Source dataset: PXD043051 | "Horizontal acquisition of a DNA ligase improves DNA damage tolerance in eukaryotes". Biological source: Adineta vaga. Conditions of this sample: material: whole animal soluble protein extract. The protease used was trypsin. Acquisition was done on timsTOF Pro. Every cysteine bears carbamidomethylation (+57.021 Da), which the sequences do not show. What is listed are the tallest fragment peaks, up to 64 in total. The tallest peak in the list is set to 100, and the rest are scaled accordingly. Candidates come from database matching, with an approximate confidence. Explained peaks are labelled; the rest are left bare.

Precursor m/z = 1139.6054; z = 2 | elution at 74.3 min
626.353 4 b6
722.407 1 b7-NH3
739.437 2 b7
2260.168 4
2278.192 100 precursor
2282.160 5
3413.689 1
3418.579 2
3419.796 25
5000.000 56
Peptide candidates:
- EGLLNVIYTTDGKDIITEQR (prob. 60%)
- other (prob. 40%)